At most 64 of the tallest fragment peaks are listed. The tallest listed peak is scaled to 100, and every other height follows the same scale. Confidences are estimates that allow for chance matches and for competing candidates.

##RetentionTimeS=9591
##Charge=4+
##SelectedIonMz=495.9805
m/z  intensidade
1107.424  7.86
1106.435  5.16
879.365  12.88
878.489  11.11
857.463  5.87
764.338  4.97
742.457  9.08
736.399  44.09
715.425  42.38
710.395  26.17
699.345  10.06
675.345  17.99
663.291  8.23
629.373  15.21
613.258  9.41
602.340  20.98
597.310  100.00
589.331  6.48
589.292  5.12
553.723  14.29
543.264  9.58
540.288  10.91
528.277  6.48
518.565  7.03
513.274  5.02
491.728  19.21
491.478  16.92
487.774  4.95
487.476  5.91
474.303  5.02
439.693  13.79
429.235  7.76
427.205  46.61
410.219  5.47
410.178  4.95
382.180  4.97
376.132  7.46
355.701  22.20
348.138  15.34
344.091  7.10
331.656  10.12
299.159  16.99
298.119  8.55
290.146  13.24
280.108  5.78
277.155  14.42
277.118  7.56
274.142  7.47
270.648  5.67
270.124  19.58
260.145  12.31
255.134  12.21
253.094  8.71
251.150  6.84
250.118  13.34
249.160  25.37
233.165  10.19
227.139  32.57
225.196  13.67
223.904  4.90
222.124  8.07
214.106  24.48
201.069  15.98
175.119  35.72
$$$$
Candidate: QWLHDTDC[+125.0477]FLGIHDR
Match confidence: near certain
Modifications: N-ethylmaleimide on C8
Formula: C88H125N25O26S
Calculated mass: 1979.8948 Da
Error: -1.0 ppm
Cleavages seen: 9 of 14
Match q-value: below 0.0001
From protein: GH01576p (msk, Q86NK4)
Taxon: Drosophila melanogaster
Precursor neutral mass: 1979.893 Da
Ions assigned:
597.310 → y5
427.205 → y3
175.119 → y1
710.395 → y6
214.106 → y3^2
355.701 → y6^2
491.728 → precursor-NH3^4
299.159 → y5^2
491.478 → precursor-H2O^4
348.138 → internal C[+125.0477]F-CO
553.723 → b8-H2O^2
439.693 → b7-H2O^2
290.146 → y2
879.365 → b7-NH3
540.288 → y4
331.656 → b5-H2O^2
543.264 → y8^2
253.094 → internal HD
298.119 → b2-NH3
663.291 → b5-NH3
1107.424 → b8-NH3
429.235 → y7^2
274.142 → b4-H2O^2
376.132 → internal C[+125.0477]F
344.091 → internal DC[+125.0477]
518.565 → y12^3
251.150 → internal LH
857.463 → y7
270.648 → y4^2
410.219 → b3-H2O
1106.435 → b8-H2O
382.180 → b6-H2O^2
764.338 → b6-NH3
410.178 → y3-NH3

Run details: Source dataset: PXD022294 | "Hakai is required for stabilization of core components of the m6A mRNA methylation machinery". The biological material was derived from Drosophila melanogaster. Sample conditions: strain: S2R+; material: cells; genotype: control knockdown (lacZ dsRNA). Enzymatic digestion was performed using trypsin. Which instrument and fragmentation? Q Exactive Plus and HCD.